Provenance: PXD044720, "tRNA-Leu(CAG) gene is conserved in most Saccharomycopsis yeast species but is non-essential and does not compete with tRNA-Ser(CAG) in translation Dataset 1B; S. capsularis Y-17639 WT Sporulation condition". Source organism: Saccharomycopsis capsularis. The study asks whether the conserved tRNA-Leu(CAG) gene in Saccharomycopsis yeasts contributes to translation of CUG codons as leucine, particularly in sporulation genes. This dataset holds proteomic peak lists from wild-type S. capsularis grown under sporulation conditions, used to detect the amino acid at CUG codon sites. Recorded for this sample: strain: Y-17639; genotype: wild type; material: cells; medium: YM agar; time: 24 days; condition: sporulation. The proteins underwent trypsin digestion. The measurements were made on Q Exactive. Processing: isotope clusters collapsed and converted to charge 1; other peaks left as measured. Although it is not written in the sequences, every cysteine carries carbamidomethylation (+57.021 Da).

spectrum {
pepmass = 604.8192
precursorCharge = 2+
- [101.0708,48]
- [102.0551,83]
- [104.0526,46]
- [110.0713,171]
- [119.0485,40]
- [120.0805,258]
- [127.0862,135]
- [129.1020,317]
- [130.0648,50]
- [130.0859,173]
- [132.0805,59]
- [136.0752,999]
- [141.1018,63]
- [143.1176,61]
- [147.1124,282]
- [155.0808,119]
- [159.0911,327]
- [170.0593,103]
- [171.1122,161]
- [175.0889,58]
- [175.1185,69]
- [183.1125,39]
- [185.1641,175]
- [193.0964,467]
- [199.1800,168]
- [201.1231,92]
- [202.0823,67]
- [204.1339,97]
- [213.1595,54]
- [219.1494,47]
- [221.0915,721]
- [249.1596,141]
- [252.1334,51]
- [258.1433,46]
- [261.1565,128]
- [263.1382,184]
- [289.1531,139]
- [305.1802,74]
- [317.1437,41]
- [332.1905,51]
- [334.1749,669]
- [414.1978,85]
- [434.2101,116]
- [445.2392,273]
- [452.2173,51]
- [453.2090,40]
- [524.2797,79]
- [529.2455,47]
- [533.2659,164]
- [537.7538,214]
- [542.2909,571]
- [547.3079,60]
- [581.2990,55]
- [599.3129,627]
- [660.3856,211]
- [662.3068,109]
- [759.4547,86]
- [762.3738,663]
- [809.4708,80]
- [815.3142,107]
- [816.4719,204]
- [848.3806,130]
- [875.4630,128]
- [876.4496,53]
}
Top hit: GYLLYGPPGSGK [near certain, 99%]
Calculated monoisotopic mass: 1207.6237 Da; Precursor mass error: +0.1 ppm; Cleavages seen: 8 of 11; Source protein: Bifunctional AAA family ATPase chaperone/translocase (DASC09_009060, A0AAV5QFY9); Residues: 283-294; Residues whose order the peaks leave open: G1-Y2, P8-S10
Peaks accounted for: 127.0862 int GP-CO, 129.1020 y1-H2O, 130.0859 y1-NH3, 136.0752 immonium Y, 147.1124 y1, 155.0808 int GP, 193.0964 a2, 202.0823 int GSG, 204.1339 y2, 221.0915 b2, 252.1334 int GPP, 263.1382 y6-NH3²⁺, 334.1749 b3, 445.2392 y5, 524.2797 y6-H2O, 542.2909 y6, 581.2990 y7-H2O, 599.3129 y7, 762.3738 y8, 875.4630 y9